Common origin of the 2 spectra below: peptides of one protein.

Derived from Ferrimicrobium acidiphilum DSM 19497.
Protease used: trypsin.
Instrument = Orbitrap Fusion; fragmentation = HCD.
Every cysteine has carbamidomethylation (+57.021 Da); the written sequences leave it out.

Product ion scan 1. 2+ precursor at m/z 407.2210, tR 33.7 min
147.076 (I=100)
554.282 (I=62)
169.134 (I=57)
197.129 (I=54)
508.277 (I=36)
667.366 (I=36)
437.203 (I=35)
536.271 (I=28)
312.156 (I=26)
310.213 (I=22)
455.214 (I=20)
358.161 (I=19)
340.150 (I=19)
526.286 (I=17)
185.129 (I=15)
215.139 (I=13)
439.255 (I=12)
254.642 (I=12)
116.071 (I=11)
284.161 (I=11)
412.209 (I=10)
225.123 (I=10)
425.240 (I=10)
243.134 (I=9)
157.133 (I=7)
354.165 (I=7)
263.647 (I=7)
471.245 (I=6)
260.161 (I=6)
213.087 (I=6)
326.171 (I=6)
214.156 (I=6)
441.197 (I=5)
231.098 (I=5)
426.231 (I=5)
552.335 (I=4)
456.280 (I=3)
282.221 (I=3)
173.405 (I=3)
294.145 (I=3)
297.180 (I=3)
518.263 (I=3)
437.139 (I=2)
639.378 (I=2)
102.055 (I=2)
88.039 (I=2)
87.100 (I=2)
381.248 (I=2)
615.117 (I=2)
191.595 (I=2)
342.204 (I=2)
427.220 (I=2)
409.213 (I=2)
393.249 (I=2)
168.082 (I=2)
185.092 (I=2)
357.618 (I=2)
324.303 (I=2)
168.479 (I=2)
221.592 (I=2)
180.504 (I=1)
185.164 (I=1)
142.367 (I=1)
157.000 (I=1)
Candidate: ELDPVLAG
Certainty: 95%
Fragment annotation: y2 (147.08), y3 (260.16), y5 (456.28), b2 (243.13), b3 (358.16), b4 (455.21), b5 (554.28), b6 (667.37), b2-18 (225.12), b3-18 (340.15), b4-18 (437.20), b5-18 (536.27), a1 (102.06), a2 (215.14), a4 (427.22), a5 (526.29), internal LA-28 (157.13), internal PV-28 (169.13), internal DP-28 (185.09), internal LA (185.13), internal PV (197.13), internal DP (213.09), internal PVL (310.21), internal DPV (312.16), internal LDP (326.17), internal PVLA (381.25), internal LDPV (425.24), Imm-D (88.04)

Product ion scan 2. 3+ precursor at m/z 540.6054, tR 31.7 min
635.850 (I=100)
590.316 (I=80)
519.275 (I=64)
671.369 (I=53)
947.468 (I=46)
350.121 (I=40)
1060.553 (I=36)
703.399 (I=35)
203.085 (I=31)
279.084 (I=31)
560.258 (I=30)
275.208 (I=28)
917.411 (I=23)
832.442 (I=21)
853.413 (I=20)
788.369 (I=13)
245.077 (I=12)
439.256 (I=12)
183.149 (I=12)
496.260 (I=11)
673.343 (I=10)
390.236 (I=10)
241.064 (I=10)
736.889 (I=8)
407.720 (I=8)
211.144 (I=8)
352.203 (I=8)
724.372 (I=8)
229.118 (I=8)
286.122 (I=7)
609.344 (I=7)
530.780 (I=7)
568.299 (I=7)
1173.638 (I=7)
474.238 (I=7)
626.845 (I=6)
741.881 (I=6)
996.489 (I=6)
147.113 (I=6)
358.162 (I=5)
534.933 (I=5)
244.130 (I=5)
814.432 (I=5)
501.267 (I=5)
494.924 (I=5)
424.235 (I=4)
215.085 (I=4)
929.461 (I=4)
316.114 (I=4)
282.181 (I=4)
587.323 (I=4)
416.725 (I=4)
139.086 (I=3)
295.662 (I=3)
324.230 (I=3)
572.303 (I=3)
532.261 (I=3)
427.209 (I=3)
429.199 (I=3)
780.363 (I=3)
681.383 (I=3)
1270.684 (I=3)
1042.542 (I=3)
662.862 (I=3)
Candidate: M[+15.9949]MAPILDEIAEDKK
Certainty: 95%
Fragment annotation: y1 (147.11), y2 (275.21), y3 (390.24), y4 (519.28), y5 (590.32), y5^2+ (295.66), y6 (703.40), y6^2+ (352.20), y7 (832.44), y7^2+ (416.73), y8 (947.47), y8^2+ (474.24), y9 (1060.55), y9^2+ (530.78), y10 (1173.64), y10^2+ (587.32), y11 (1270.68), y11^2+ (635.85), y11^3+ (424.24), y12^2+ (671.37), y13^2+ (736.89), b2 (279.08), b3 (350.12), b5 (560.26), b6 (673.34), b7 (788.37), b8 (917.41), y4-18 (501.27), y5-18 (572.30), y7-18 (814.43), y7-18^2+ (407.72), y8-18 (929.46), y9-18 (1042.54), y11-18^2+ (626.85), b2-64 (215.09), b3-64 (286.12), b5-64 (496.26), b6-64 (609.34), b7-64 (724.37), b8-64 (853.41), a5 (532.26), precursor-17^3+ (534.93), internal PI-28 (183.15), internal MA (203.09), internal PI (211.14), internal LD (229.12), internal DK (244.13), internal DE (245.08), internal API (282.18), internal AED (316.11), internal PIL (324.23), internal LDE (358.16), internal DEIA (429.20), internal PILD (439.26), internal PILDE (568.30), internal PILDEI (681.38)

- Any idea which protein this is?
  Thioredoxin (trxA2, A0A0D8FT52).

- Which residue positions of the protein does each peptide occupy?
  MMAPILDEIAEDKK (38-51), ELDPVLAG (103-110).

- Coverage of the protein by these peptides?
  Of the 110 residues in the protein, the peptides cover 22, or 20%.